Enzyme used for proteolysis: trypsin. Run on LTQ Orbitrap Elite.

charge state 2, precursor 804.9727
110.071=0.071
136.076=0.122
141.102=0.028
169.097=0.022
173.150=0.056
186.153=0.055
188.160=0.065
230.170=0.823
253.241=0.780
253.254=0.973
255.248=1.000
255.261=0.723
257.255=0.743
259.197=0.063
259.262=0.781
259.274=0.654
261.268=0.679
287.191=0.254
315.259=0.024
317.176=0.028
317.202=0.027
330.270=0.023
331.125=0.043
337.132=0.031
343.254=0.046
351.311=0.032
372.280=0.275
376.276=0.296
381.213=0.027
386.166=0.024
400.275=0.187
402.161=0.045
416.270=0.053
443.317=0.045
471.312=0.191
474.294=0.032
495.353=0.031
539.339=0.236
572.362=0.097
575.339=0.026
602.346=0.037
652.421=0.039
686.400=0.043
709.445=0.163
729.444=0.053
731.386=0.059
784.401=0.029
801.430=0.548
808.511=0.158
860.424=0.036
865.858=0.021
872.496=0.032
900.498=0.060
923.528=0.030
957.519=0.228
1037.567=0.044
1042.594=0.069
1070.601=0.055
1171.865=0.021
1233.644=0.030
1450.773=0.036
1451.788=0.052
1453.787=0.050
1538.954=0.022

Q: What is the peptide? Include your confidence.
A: [+229.1629]-GIATNDVGIYK[+229.1629]
Conf.: 99%
Not ruled out: nothing close

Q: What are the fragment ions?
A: 230.170 -> cleaved tag, 801.430 -> b6, 376.276 -> y1, 372.280 -> a2, 287.191 -> b1, 539.339 -> y2, 957.519 -> b8, 471.312 -> b3, 400.275 -> b2, 709.445 -> y4, 808.511 -> y5, 136.076 -> Imm-Y, 572.362 -> b4, 259.197 -> a1, 900.498 -> b7, 1070.601 -> b9, 402.161 -> int. ATND, 443.317 -> a3, 686.400 -> b5, 331.125 -> int. TND, 652.421 -> y3, 784.401 -> b6-17, 386.166 -> int. NDVG

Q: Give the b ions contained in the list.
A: b1, b2, b3, b4, b5, b6, b7, b8 and b9.

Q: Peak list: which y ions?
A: y1, y2, y3, y4 and y5.

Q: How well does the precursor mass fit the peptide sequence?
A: The calculated value is m/z 804.9717, and the resulting error is +1.2 ppm.